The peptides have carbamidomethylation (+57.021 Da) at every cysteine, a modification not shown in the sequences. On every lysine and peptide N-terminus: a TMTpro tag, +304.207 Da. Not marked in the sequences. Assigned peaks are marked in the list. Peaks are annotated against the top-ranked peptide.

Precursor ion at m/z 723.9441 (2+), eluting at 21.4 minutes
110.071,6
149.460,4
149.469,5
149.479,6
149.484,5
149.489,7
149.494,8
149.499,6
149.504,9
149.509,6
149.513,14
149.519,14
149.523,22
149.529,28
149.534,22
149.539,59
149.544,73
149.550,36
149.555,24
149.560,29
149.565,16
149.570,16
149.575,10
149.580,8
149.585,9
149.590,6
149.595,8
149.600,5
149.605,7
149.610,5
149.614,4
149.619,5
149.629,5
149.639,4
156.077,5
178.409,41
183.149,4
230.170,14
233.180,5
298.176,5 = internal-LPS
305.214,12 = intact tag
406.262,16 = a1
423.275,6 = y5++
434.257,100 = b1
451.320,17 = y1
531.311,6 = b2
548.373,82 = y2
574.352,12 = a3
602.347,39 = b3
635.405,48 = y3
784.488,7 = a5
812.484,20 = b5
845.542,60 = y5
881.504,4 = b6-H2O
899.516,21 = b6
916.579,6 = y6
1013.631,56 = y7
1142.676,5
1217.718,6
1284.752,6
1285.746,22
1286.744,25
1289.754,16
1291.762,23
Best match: EPALPSPK
ID confidence: low
Alternative assignments: EAPPLSPK (very low); EAPLPSPK (very low)
Observed mass: 1445.874 Da

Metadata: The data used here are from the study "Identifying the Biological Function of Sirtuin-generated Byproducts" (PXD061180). Origin (species): Homo sapiens. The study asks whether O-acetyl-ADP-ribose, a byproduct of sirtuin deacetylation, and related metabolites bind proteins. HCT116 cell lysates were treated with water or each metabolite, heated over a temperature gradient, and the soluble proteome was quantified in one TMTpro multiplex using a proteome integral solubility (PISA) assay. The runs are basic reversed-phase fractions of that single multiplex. Recorded for this sample: strain: HCT116; material: cell lysate; extract: soluble fraction after 48-58 °C heat gradient; multiplexed treatments: water control, O-acetyl-ADP-ribose, ADP-ribose, nicotinamide, NAD, AMP (1 mM each). The proteins had been digested by trypsin. Spectra were recorded on Orbitrap Fusion Lumos using HCD fragmentation.